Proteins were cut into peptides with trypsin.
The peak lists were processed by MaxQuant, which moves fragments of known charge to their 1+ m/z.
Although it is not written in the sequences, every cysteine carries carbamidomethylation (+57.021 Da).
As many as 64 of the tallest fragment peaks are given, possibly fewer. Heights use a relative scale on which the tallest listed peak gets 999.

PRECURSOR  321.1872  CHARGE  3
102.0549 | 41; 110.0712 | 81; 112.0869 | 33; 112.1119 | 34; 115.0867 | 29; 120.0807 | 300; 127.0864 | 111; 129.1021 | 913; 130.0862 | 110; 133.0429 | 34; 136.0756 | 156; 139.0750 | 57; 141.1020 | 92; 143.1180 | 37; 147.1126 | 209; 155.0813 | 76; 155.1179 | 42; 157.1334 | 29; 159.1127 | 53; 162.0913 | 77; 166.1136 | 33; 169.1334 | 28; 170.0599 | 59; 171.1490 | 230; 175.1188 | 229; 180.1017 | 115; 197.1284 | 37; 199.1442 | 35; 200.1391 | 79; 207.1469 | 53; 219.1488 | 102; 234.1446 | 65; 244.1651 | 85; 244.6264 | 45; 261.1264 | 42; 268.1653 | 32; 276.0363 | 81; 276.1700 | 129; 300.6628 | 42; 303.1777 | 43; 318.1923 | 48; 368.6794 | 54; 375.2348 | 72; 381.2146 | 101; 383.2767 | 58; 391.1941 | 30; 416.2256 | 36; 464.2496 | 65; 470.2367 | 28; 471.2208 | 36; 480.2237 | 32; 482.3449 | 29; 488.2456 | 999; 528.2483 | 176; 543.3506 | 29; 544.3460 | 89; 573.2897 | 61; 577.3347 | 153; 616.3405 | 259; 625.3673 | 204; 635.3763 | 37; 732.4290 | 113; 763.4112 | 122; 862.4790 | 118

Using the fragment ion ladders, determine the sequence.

Given a precursor m/z of 321.1872 and a charge of 3+, the neutral mass equals 960.540 Da.

Beginning at water plus a proton (19.018), read the y ions from the C-terminus:
y1 175.1188: +156.1010 = R
y3 391.1941: +216.0753 = a gap consistent with D + T, or E + S
y4 488.2456: +97.0515 = P
y5 616.3405: +128.0949 = K
y6 763.4112: +147.0707 = F
y7 862.4790: +99.0678 = V
End of the y ladder to MH+: 99.07 = V

That gives VVFKP<216.0753>R; these steps do not settle the rest.

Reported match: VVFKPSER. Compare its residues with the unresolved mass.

- SE: calculated 216.075, observed 216.0753
Its calculated mass is 960.539 Da, and the precursor gives 960.540.

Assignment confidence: 0.99
Fragment annotation:
175.1188 → y1
391.1941 → y3
488.2456 → y4
244.6264 → y4++
616.3405 → y5
763.4112 → y6
862.4790 → y7
199.1442 → b2
470.2367 → y4-H2O
471.2208 → y4-NH3
171.1490 → a2
102.0549 → Imm-E
112.0869 → Imm-R-NH3
120.0807 → Imm-F